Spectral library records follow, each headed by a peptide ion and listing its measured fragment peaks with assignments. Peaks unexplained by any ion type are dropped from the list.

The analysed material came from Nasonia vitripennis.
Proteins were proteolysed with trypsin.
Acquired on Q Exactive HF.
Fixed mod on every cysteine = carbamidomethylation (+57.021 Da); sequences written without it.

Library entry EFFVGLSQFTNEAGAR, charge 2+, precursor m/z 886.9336
1) [129.102, 21%] int(VG-CO)
2) [143.118, 5%] int(GL-CO)
3) [157.097, 3%] int(VG)
4) [158.092, 3%] y_1-NH3
5) [171.113, 5%] int(GL)
6) [175.119, 20%] y_1
7) [183.112, 3%] int(LS-H2O)
8) [201.122, 5%] int(LS)
9) [216.097, 5%] int(SQ)
10) [219.149, 12%] int(FV-CO)
11) [240.133, 3%] int(GLS-H2O)
12) [246.155, 4%] y_2
13) [247.143, 7%] int(FV)
14) [249.123, 29%] a_2
15) [258.144, 4%] int(GLS)
16) [259.108, 11%] b_2-H2O
17) [267.149, 3%] int(FF-CO)
18) [277.118, 58%] b_2
19) [295.143, 6%] int(FF)
20) [303.177, 10%] y_3
21) [304.165, 10%] int(FVG)
22) [374.212, 15%] y_4
23) [406.174, 19%] b_3-H2O
24) [424.185, 33%] b_3
25) [503.259, 6%] y_5
26) [505.244, 7%] b_4-H2O
27) [552.277, 3%] a_5
28) [562.265, 14%] b_5-H2O
29) [580.274, 6%] b_5
30) [617.302, 13%] y_6
31) [675.344, 4%] y_13++
32) [693.359, 5%] b_6
33) [718.347, 28%] y_7
34) [848.397, 5%] y_8-NH3
35) [865.416, 36%] y_8
36) [993.475, 32%] y_9
37) [1062.504, 5%] y_10-H2O
38) [1080.505, 86%] y_10
39) [1193.588, 20%] y_11
40) [1233.589, 10%] y_12-NH3
41) [1250.612, 100%] y_12
42) [1349.680, 23%] y_13
43) [1496.750, 6%] y_14
Confidence: 99%

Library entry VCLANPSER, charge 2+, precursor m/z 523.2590
1) [84.045, 11%] Imm-E-H2O
2) [86.097, 100%] Imm-L/I
3) [102.055, 9%] Imm-E
4) [133.043, 7%] Imm-C(cam)
5) [175.119, 28%] y_1
6) [232.111, 19%] a_2
7) [260.106, 49%] b_2
8) [304.164, 6%] y_2
9) [345.161, 7%] int(CLA)
10) [373.190, 12%] b_3
11) [459.202, 3%] int(CLAN)
12) [471.222, 3%] y_4-NH3
13) [473.727, 10%] y_8++
14) [488.246, 32%] y_4
15) [602.290, 25%] y_5
16) [673.325, 62%] y_6
17) [786.409, 73%] y_7
Confidence: 99%

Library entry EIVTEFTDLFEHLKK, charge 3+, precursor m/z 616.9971
1) [129.102, 33%] y_1-H2O
2) [130.086, 10%] y_1-NH3
3) [147.113, 22%] y_1
4) [173.128, 15%] int(VT-CO)
5) [183.113, 13%] int(VT-H2O)
6) [201.123, 18%] int(VT)
7) [203.102, 25%] int(TE-CO)
8) [213.087, 7%] int(TE-H2O)
9) [215.139, 100%] a_2
10) [217.081, 3%] int(TD)
11) [221.129, 4%] int(FT-CO)
12) [225.123, 11%] b_2-H2O
13) [231.096, 33%] int(TE)
14) [243.134, 37%] b_2
15) [249.123, 14%] int(FT)
16) [275.207, 18%] y_2
17) [312.155, 11%] int(VTE-H2O)
18) [324.192, 9%] b_3-H2O
19) [330.165, 3%] int(VTE)
20) [364.148, 7%] int(FTD)
21) [378.162, 6%] int(TEF)
22) [388.290, 7%] y_3
23) [425.240, 12%] b_4-H2O
24) [525.351, 14%] y_4
25) [565.814, 17%] y_9++
26) [630.342, 7%] y_10-H2O++
27) [639.347, 45%] y_10++
28) [654.391, 12%] y_5
29) [694.862, 15%] y_11-H2O++
30) [703.868, 20%] y_11++
31) [745.391, 6%] y_12-H2O++
32) [754.392, 47%] y_12++
33) [801.461, 30%] y_6
34) [803.927, 21%] y_13++
35) [914.549, 20%] y_7
36) [1029.569, 21%] y_8
37) [1113.600, 3%] y_9-NH3
38) [1130.628, 25%] y_9
39) [1277.697, 22%] y_10
40) [1406.736, 4%] y_11
Confidence: 99%

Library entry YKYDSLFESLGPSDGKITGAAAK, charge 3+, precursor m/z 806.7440
1) [200.139, 11%] y_2-H2O
2) [201.123, 15%] y_2-NH3
3) [218.149, 24%] y_2
4) [275.138, 16%] b_2-NH3
5) [277.119, 11%] b_4-NH3++
6) [292.164, 65%] b_2
7) [417.246, 12%] y_5
8) [455.228, 27%] b_3
9) [518.294, 26%] y_6
10) [558.308, 31%] y_12++
11) [570.257, 11%] b_4
12) [586.815, 56%] y_13++
13) [631.378, 29%] y_7
14) [643.355, 17%] y_14++
15) [686.872, 20%] y_15++
16) [742.394, 16%] y_16-H2O++
17) [751.392, 16%] y_16++
18) [752.387, 28%] y_22+++
19) [770.382, 18%] b_6
20) [816.496, 24%] y_9
21) [824.927, 32%] y_17++
22) [881.464, 17%] y_18++
23) [917.448, 14%] b_7
24) [924.986, 15%] y_19++
25) [925.486, 25%] y_19++ 13C
26) [931.510, 13%] y_10
27) [982.496, 29%] y_20++
28) [1018.549, 17%] y_11
29) [1055.529, 12%] y_21-NH3++
30) [1064.032, 91%] y_21++
31) [1115.607, 64%] y_12
32) [1133.515, 19%] b_9
33) [1172.624, 100%] y_13
34) [1209.613, 22%] parent++
35) [1228.599, 12%] b_10-H2O
36) [1246.592, 18%] b_10
37) [1285.691, 18%] y_14
38) [1303.623, 13%] b_11
39) [1372.739, 25%] y_15
Confidence: 99%

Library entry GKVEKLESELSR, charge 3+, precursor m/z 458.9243
1) [102.055, 25%] Imm-E
2) [169.097, 52%] b_2-NH3
3) [175.119, 51%] y_1
4) [186.123, 92%] b_2
5) [262.151, 25%] y_2
6) [267.181, 16%] b_3-H2O
7) [285.191, 23%] b_3
8) [357.211, 13%] int(KVE)
9) [371.227, 14%] int(EKL)
10) [375.236, 40%] y_3
11) [453.250, 17%] parent-NH3+++
12) [470.297, 17%] int(VEKL)
13) [472.260, 7%] y_8-H2O++
14) [472.756, 7%] y_8-NH3++
15) [481.270, 61%] y_8++
16) [504.271, 22%] y_4
17) [536.784, 33%] y_9-H2O++
18) [542.329, 6%] b_5
19) [545.787, 35%] y_9++
20) [591.309, 100%] y_5
21) [595.324, 93%] y_10++
22) [702.335, 14%] y_6-H2O
23) [720.349, 84%] y_6
24) [833.435, 86%] y_7
25) [961.526, 28%] y_8
Confidence: 99%